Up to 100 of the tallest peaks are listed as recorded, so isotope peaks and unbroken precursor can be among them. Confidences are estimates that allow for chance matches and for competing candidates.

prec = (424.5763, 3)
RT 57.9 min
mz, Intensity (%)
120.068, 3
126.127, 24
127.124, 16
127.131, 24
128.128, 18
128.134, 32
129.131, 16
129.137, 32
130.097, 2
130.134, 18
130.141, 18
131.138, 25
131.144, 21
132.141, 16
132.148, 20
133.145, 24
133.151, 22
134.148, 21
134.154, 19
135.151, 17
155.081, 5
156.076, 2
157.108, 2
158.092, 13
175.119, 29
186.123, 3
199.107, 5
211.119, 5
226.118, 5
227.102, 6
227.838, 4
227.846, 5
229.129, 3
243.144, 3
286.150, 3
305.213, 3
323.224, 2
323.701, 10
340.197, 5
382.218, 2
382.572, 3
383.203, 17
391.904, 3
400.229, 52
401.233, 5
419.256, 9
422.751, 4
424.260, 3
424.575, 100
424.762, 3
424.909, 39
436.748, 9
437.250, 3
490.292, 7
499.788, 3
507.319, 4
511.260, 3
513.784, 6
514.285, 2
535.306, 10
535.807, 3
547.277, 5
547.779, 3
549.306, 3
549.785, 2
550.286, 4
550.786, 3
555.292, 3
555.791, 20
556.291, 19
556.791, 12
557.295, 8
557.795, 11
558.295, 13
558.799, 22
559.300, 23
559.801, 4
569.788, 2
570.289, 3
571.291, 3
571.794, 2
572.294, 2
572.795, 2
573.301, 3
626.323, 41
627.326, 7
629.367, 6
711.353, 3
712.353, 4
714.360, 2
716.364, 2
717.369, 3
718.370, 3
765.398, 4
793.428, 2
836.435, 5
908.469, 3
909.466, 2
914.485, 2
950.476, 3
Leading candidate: [TMTpro]-NARPEPGAR (very high)
Mods: a TMTpro tag on the N-terminus
Formula: C47[13C]7H91N17[15N]2O16
Calculated mass: 1270.7067 Da
Matched intensity: 75%
Backbone bonds with an ion: 6 of 8
Observed mass: 1270.707 Da
Order taken from the database: P4-E5, P6-G7
Interpreted peaks:
424.58 → p+++
400.23 → y4
626.32 → y6
424.91 → p+++ isotope
128.13 → reporter ion
129.14 → reporter ion
175.12 → y1
131.14 → reporter ion
133.15 → reporter ion
126.13 → reporter ion
127.13 → reporter ion
133.15 → reporter ion
131.14 → reporter ion
134.15 → reporter ion
132.15 → reporter ion
134.15 → reporter ion
130.14 → reporter ion
130.13 → reporter ion
128.13 → reporter ion
135.15 → reporter ion
383.20 → y4-NH3
132.14 → reporter ion
129.13 → reporter ion
127.12 → reporter ion
158.09 → y1-NH3
323.70 → b3++
419.26 → b1
436.75 → b5++
490.29 → b2
627.33 → y6 isotope
629.37 → b3-NH3
513.78 → b7++
227.10 → internal PE
401.23 → y4 isotope
199.11 → internal PE-CO
155.08 → internal PG
226.12 → internal PGA
836.44 → y8-NH3
765.40 → y7-NH3
549.31 → b8++
229.13 → y2-NH3
286.15 → y3-NH3
305.21 → intact tag
437.25 → b5++ isotope
511.26 → y5-H2O
157.11 → y1-H2O
382.22 → y4-H2O
514.29 → b7++ isotope

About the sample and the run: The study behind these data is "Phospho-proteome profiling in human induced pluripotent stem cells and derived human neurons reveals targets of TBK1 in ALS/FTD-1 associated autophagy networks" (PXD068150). Sample species: Homo sapiens. Sample conditions: method: TMTpro 18-plex, Orbitrap HCD MS2. Protease: trypsin. Which fragmentation method? HCD.